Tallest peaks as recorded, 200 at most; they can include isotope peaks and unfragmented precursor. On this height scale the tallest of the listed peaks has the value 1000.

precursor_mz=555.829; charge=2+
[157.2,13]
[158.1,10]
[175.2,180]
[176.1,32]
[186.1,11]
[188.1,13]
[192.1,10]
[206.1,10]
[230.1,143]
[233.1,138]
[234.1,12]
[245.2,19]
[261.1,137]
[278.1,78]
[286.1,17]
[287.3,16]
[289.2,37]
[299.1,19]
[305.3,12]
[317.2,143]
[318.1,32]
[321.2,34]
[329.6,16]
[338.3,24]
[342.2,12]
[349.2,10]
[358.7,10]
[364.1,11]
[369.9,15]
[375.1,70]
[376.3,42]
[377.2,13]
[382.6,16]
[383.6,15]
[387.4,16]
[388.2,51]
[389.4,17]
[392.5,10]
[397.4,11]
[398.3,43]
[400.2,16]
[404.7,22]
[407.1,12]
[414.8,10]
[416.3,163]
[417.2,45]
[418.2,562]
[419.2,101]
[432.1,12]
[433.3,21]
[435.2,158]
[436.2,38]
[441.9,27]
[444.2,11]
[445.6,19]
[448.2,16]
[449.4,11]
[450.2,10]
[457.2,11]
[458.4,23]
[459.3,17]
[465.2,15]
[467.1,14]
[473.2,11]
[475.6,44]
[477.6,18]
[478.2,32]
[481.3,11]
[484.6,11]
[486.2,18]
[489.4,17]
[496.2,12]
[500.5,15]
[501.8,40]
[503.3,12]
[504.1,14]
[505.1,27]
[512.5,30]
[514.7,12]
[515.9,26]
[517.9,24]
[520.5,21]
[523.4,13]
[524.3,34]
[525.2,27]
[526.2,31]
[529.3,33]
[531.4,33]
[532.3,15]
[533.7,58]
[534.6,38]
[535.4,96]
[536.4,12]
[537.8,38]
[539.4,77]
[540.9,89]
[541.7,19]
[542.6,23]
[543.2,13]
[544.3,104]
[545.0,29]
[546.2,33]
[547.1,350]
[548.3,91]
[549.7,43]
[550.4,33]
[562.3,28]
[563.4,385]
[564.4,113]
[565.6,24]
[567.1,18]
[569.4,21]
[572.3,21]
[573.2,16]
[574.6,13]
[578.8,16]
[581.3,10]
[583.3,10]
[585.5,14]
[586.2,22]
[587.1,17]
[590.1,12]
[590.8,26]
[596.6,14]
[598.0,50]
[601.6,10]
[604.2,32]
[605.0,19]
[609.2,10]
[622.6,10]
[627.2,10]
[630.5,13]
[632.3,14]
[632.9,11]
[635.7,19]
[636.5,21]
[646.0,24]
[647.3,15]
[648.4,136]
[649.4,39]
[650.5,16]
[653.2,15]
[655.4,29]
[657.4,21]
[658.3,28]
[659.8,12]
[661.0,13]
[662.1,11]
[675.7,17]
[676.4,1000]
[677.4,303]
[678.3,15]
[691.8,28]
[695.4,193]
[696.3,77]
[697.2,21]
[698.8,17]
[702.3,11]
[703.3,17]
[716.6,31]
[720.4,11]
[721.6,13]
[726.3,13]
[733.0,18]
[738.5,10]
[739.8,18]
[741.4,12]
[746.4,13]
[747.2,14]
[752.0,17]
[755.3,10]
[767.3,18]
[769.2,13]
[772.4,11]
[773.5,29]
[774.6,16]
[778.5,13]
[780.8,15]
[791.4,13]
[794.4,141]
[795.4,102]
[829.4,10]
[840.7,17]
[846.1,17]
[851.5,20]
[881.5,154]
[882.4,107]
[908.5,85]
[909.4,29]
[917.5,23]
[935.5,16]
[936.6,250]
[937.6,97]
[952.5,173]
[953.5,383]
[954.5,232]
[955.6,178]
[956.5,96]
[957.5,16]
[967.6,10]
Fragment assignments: y1 175.2; a1 289.2; b1 317.2; y2-NH3 321.2; y2 338.3; a2 388.2; b2-H2O 398.3; b2 416.3; y3-NH3 418.2; y3-NH3 iso1 419.2; y3 435.2; y3 iso1 436.2; a3 535.4; precursor-H2O(2+) 547.1; b3 563.4; b3 iso1 564.4; a4 648.4; b4 676.4; b4 iso1 677.4; y5 695.4; y5 iso1 696.3; b5 773.5; b5 iso1 774.6; y6 794.4; a6 908.5; b6 936.6; b6 iso1 937.6
Possible identities: {"(tmt)-SVFIPYR": 0.99}
PTMs: a TMT 6/10/11-plex tag on the N-terminus; Formula: C51[13C]4H84N11[15N]O12; Explained intensity: 48%; Bond coverage: 6 of 6; From protein: Kinesin-like protein KIF14 (KIF14, Q15058); Residues: 648-654; Organism: Homo sapiens; Residues the ladder does not order: none

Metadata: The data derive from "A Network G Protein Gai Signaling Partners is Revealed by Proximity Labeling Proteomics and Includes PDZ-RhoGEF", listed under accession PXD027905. Source organism: Homo sapiens. Digestion of the proteins employed trypsin. The instrument in this experiment was Orbitrap Fusion; ions were fragmented by CID. Fragment masses are of low resolution, good to about 0.5 m/z.